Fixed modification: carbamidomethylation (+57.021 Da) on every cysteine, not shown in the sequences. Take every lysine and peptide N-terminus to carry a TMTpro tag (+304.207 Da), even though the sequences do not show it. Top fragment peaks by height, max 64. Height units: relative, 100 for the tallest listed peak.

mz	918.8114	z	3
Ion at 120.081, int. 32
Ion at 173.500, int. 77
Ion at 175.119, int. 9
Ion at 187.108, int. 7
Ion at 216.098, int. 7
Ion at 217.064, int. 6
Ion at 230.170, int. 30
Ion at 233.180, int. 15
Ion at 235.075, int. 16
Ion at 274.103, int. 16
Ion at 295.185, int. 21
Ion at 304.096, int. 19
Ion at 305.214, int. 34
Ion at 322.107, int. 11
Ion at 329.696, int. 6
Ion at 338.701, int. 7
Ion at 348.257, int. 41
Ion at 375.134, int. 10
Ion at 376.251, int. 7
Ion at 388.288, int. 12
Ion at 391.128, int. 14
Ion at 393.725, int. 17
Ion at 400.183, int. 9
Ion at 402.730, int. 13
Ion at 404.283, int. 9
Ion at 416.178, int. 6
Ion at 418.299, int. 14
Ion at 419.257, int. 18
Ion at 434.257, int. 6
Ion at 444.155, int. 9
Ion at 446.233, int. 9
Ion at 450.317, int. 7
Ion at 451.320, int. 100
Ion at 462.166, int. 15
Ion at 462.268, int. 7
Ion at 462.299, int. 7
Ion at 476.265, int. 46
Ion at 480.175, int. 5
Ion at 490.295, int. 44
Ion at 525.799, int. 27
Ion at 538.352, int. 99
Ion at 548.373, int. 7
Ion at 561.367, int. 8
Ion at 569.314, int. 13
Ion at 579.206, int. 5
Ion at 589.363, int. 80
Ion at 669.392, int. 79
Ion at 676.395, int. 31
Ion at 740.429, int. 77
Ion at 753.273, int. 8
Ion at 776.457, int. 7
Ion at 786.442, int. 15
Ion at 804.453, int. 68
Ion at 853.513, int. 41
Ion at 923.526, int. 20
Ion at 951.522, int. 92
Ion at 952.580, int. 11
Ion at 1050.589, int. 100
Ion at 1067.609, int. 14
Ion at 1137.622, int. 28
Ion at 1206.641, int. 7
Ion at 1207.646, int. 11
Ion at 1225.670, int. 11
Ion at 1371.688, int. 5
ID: NAVSQFVSSM[+15.9949]SASADVLAMSK, probability 99%
Precursor error: -3.7 ppm
Cleavages seen: 17 of 20
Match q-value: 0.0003
From protein: Cytochrome b-c1 complex subunit Rieske, mitochondrial (Uqcrfs1, P20788)
Residues: 131-151
Taxon: Rattus norvegicus
Observed mass: 2753.412 Da
Residues whose order the peaks leave open: S9-M10, S11-A12, S13-A14
Ions assigned: {"451.32": "y1", "538.35": "y2", "669.39": "y3", "740.43": "y4", "853.51": "y5", "952.58": "y6", "1067.61": "y7", "1225.67": "y9", "419.26": "b1", "490.30": "b2", "589.36": "b3", "676.40": "b4", "804.45": "b5", "951.52": "b6", "1050.59": "b7", "1137.62": "b8", "1371.69": "b10", "525.80": "y7-NH3^2", "786.44": "b5-H2O", "1206.64": "b9-H2O", "462.30": "a2", "561.37": "a3", "776.46": "a5", "923.53": "a6", "187.11": "internal VS", "216.10": "internal SQ", "217.06": "internal SM[+15.9949]-H2O", "235.08": "internal SM[+15.9949]", "274.10": "internal SAD", "304.10": "internal SSM[+15.9949]-H2O", "322.11": "internal SSM[+15.9949]", "120.08": "Imm-F", "305.21": "whole tag"}

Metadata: The sample was obtained from Rattus norvegicus. Proteolysis was carried out with trypsin. These are HCD spectra acquired on Orbitrap Fusion.